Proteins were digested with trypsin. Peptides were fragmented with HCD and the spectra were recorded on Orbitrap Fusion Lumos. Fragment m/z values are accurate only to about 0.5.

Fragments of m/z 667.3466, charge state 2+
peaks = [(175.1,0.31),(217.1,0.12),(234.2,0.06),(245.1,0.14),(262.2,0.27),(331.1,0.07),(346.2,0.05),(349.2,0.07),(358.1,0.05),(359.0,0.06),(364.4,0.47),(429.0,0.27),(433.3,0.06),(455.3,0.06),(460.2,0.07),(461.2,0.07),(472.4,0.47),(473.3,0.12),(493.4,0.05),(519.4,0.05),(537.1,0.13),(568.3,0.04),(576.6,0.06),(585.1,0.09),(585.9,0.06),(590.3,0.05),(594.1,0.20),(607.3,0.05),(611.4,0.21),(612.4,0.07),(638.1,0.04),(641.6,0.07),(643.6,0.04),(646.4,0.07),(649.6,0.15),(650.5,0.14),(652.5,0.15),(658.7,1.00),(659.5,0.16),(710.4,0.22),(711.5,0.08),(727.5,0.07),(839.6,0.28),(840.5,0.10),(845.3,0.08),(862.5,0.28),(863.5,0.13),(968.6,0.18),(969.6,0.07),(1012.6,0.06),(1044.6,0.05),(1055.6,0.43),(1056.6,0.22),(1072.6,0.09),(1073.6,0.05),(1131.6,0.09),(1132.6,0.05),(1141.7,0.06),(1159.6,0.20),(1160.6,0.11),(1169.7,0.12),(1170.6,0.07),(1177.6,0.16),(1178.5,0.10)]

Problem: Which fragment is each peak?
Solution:
- y1 +R, 175.1
- y4 +PIS, 472.4
- y6 +VR, 727.5
- y6²⁺, 364.4
- y7²⁺ +E, 429.0
- y8²⁺ +E, 493.4
- y10²⁺ +NS, 594.1
- b3 +FNS, 349.2
- b5 +EE, 607.3
- b7 +VR, 862.5
- b10 +PIS, 1159.6
- y4-NH3, 455.3
- y5-NH3, 611.4
- y6-NH3, 710.4
- y7-NH3, 839.6
- y8-NH3, 968.6
- y10-NH3, 1169.7
- b2-NH3, 245.1
- b3-H2O, 331.1
- b4-H2O, 460.2
- b5-NH3, 590.3
- b10-H2O, 1141.7
- a2, 234.2
- a9, 1044.6
- b2 or y2, 262.2
- y9²⁺ or b9²⁺, 537.1
- b9-NH3 or y9-NH3, 1055.6
- y9 or b9, 1072.6
- p-H2O²⁺, 658.7
- y4 iso1, 473.3
- y5-NH3 iso1, 612.4
- y6-NH3 iso1, 711.5
- y7-NH3 iso1, 840.5
- b7 iso1, 863.5
- y8-NH3 iso1, 969.6
- b10 iso1, 1160.6
- y10-NH3 iso1, 1170.6

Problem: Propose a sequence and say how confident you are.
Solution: FNSEEVRPISR, near certain

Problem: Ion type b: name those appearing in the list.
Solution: b3, b5, b7 and b10.

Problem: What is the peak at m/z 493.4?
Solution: m/z 493.4 corresponds to y8²⁺, i.e. the last 8 residues (EEVRPISR), charge 2+.